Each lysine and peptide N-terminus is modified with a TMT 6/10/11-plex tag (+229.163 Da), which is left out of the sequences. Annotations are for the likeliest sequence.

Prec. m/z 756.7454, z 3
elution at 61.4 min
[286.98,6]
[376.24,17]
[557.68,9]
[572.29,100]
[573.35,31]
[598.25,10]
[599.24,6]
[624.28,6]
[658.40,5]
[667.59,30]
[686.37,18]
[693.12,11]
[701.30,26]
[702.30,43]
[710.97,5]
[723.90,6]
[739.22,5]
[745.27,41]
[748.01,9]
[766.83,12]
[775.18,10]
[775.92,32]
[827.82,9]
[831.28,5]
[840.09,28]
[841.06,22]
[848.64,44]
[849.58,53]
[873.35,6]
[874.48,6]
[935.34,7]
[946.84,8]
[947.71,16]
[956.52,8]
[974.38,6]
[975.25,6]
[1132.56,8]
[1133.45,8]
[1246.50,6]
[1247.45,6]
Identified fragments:
mz,ion
376.24,y(1) +K
572.29,y(3) +PV
701.30,y(4) +E
935.34,y(6) +SF
598.25,b(4)
745.27,b(5) +F
873.35,b(6) +Q
974.38,b(7) +T
1132.56,b(9) +SA
1246.50,b(10) +N
624.28,b(10)^2
667.59,b(11)^2 +S
710.97,b(12)^2 +S
946.84,b(16)^2
956.52,b(7)-H2O
557.68,b(9)-H2O^2
658.40,b(11)-H2O^2
702.30,b(12)-H2O^2
840.09,b(14)-H2O^2
848.64,b(14)^2 or y(5)
573.35,y(3)+i
Candidate: PTGIFQTSANSSFEPVK (0.99)
PTMs: only the fixed ones; Matched intensity: 64%; Bond coverage: 11 of 16; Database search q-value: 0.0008; Protein match: Protein transport protein Sec16A (SEC16A, O15027); Protein positions: 599-615; Protein's organism: Homo sapiens

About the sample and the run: Sampled organism(s): Homo sapiens. Recorded for this sample: material: nuclear lysate; extract: streptavidin enrichment of biotin-tagged chromatin proteins. The proteins underwent trypsin digestion. MS instrument: LTQ Orbitrap | fragmentation: CID. Low-resolution MS/MS; allow 0.5 m/z on fragment masses.